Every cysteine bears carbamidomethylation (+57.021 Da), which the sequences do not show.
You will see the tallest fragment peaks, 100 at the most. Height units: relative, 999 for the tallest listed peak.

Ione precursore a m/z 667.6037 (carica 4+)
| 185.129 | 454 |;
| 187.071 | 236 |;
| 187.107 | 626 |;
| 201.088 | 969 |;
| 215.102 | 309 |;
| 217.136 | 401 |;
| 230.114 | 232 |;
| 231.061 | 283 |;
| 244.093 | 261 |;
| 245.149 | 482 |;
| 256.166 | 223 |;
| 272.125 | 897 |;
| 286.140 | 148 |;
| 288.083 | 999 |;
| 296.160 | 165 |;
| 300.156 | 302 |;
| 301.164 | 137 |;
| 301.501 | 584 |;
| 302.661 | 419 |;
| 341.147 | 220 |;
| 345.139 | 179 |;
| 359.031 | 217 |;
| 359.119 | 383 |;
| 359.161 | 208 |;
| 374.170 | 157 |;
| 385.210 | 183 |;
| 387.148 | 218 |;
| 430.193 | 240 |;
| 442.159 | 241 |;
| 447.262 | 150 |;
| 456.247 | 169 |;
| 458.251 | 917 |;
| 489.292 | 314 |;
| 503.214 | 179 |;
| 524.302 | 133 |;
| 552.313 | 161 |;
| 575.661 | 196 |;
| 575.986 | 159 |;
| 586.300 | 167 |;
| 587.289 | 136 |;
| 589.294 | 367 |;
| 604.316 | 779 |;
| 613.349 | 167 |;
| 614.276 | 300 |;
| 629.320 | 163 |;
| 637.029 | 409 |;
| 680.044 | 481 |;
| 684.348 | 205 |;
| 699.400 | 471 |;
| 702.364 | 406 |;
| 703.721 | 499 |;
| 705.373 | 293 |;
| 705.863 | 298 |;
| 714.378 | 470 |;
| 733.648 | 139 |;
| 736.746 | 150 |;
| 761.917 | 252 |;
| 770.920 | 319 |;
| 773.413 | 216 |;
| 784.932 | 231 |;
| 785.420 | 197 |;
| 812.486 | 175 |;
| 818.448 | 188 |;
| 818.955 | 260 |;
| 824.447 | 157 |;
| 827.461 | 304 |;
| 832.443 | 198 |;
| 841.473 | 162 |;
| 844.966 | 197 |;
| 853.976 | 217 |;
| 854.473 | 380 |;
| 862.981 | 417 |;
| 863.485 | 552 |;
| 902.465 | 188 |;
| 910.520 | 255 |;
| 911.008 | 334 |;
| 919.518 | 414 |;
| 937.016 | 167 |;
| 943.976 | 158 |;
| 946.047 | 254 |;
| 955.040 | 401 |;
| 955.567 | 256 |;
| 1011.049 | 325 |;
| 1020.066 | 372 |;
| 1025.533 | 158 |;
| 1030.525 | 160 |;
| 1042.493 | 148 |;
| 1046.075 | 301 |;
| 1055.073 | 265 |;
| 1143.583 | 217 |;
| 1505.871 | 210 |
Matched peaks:
- 489.29: y_4
- 245.15: y_4^2
- 604.32: y_5 +D
- 302.66: y_5^2
- 629.32: y_10^2
- 714.38: y_12^2 +GI
- 770.92: y_13^2 +L
- 827.46: y_14^2 +L
- 862.98: y_15^2 +A
- 575.66: y_15^3
- 919.52: y_16^2 +L
- 613.35: y_16^3
- 955.04: y_17^2 +A
- 637.03: y_17^3
- 680.04: y_18^3 +E
- 1055.07: y_19^2 +A
- 703.72: y_19^3
- 736.75: y_20^3 +V
- 230.11: b_3 +TAG
- 345.14: b_4 +D
- 832.44: b_17^2
- 586.30: y_5-H2O
- 587.29: y_5-NH3
- 705.37: y_12-H2O^2
- 705.86: y_12-NH3^2
- 761.92: y_13-H2O^2
- 818.45: y_14-H2O^2
- 818.96: y_14-NH3^2
- 853.98: y_15-H2O^2
- 854.47: y_15-NH3^2
- 910.52: y_16-H2O^2
- 911.01: y_16-NH3^2
- 946.05: y_17-H2O^2
- 1011.05: y_18-NH3^2
- 1046.08: y_19-H2O^2
- 442.16: b_5-H2O
- 185.13: internal AL
- 187.07: internal DA
- 187.11: internal DV-CO
- 201.09: internal AE
- 215.10: internal DV
- 231.06: internal DD
- 244.09: internal AGD
- 256.17: internal ALA
- 272.13: internal AEA
- 286.14: internal DVA
- 288.08: internal GDD
- 300.16: internal VAE
- 359.12: internal AGDD
- 385.21: internal AEAL
- 387.15: internal GDDV
- 863.49: y_15^2 isotope
Rank 1: TAGDDVAEALALLGIRPVWDDASRR (0.99)
Mods: none
Formula: C115H187N35O38
Calculated monoisotopic mass: 2666.3776 Da
Explained intensity: 66%
Backbone bonds with an ion: 15 of 24
Measured neutral mass: 2666.386 Da
Order not fixed by the main ion series: T1-G3, G14-I15, R16-P17, V18-D20, A22-R25

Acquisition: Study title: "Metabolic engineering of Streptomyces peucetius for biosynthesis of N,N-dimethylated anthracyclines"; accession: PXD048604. Taxonomy: Streptomyces peucetius subsp. caesius. The enzyme used for digestion was trypsin. Precursors were fragmented using HCD; instrument: Q Exactive HF.